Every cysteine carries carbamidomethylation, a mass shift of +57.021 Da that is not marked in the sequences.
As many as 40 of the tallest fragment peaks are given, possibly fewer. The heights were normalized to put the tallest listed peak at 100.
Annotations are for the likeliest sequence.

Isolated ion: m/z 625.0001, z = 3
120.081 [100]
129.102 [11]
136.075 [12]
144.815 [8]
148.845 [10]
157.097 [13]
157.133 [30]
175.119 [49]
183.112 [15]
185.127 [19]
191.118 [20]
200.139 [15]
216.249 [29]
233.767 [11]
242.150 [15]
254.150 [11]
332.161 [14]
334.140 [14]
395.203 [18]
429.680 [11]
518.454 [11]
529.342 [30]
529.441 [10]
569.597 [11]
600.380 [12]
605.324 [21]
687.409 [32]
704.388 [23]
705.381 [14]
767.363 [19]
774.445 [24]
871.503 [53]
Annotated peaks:
m/z 157.133: a2
m/z 175.119: y1
m/z 185.127: b2
m/z 242.150: internal-GAI
m/z 332.161: b3
m/z 529.342: y5
m/z 600.380: y6
m/z 687.409: y7
m/z 774.445: y8
m/z 871.503: y9
Likeliest peptide: AIM[+15.9949]ASDLGLNPSSAGAIIR
P(correct): 90%
Alternatives: none in contention
PTMs: oxidation on M3; Precursor error: +0.5 ppm; Share of listed intensity explained: 41%; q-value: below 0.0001; Species: Proteus mirabilis

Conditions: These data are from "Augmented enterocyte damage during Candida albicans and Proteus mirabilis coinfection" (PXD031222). Organisms in this study: Candida albicans and Proteus mirabilis HI4320. The protease here was trypsin. The experiment used Q Exactive HF as its mass spectrometer.